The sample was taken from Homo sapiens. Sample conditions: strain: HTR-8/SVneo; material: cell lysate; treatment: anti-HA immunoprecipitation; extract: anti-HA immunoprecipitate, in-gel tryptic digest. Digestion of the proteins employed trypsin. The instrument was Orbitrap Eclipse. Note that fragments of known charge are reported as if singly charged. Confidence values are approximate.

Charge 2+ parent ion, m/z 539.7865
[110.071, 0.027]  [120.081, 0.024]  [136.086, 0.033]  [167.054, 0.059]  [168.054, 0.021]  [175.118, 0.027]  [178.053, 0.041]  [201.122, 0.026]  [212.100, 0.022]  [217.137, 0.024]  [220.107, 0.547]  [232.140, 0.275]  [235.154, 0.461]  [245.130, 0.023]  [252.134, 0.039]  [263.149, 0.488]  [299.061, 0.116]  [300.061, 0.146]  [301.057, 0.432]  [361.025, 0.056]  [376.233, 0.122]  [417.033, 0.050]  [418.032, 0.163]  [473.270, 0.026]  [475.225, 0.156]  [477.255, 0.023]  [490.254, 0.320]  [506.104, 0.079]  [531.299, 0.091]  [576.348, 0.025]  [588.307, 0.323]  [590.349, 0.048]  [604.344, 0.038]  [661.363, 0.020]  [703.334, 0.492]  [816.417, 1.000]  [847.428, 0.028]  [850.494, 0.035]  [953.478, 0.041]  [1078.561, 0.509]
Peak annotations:
y1 175.118
y2 232.140
y5 475.225
y6 588.307
y7 703.334
y8 816.417
y9 953.478
b2 263.149
b3 376.233
b5 604.344
b6 661.363
b8 847.428
a2 235.154
a5 576.348
precursor 1078.561
H immonium 110.071
Top candidate: [Delta:H(2)C(2)]-VHIDIGADGR 0.80